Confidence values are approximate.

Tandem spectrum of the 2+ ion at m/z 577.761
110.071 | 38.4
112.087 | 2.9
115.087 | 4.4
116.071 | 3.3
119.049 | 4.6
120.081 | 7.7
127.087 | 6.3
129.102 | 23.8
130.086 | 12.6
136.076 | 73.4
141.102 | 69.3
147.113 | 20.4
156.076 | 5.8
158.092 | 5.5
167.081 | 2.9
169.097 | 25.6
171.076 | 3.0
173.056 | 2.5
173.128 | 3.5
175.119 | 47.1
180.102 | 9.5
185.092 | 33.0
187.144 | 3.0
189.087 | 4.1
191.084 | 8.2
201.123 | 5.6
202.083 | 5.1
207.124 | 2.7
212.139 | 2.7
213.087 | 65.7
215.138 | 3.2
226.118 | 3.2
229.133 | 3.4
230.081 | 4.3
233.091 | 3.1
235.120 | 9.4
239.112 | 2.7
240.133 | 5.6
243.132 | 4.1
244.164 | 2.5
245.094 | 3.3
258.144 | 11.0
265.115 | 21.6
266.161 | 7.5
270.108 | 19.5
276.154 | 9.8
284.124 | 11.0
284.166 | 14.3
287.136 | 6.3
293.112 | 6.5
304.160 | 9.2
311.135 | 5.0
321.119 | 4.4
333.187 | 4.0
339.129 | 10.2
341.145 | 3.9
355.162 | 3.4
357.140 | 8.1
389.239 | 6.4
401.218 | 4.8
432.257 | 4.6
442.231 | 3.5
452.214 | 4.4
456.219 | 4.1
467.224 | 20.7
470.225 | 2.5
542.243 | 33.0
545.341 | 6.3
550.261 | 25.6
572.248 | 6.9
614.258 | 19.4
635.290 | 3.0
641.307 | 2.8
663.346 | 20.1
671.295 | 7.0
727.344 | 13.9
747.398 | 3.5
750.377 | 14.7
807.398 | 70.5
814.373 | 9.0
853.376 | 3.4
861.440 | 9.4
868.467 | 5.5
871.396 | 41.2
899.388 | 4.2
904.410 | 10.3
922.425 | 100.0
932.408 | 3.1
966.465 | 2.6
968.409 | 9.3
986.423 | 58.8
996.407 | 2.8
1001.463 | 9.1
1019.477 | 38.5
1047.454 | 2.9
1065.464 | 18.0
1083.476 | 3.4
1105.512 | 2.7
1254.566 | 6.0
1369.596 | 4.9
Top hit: APDGSLM(+15.99)YER
Estimated confidence: very high, 99%
Also possible: none found
Chemical formula: C48H75N13O18S
Matched intensity: 60%
Bond coverage: 9 of 9
Order not fixed by the main ion series: none
Fragment annotation:
112.087 imm(R-NH3)
136.076 imm(Y)
141.102 a2
158.092 y1-NH3
169.097 b2
175.119 y1
240.133 int. GSL-H2O
258.144 int. GSL
270.108 int. PDG
284.124 b3
287.136 y2-NH3
304.160 y2
341.145 b4
357.140 int. PDGS
467.224 y3
470.225 int. PDGSL
542.243 y9(2+)
550.261 y4-CH4SO
614.258 y4
663.346 y5-CH4SO
727.344 y5
750.377 y6-CH4SO
807.398 y7-CH4SO
814.373 y6
871.396 y7
922.425 y8-CH4SO
968.409 y8-H2O
986.423 y8
1019.477 y9-CH4SO
1065.464 y9-H2O
1083.476 y9

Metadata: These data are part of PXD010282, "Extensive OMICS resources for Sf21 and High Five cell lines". Species listed for the study: Spodoptera frugiperda and Trichoplusia ni. Experimental condition: strain: Sf21; material: cells; extract: tryptic peptides, high pH reversed-phase prefractionated; method: MaxQuant Andromeda peak list, HCD FTMS. Proteins were subjected to digestion with trypsin. The software merged each recognised isotope cluster into one peak at charge 1.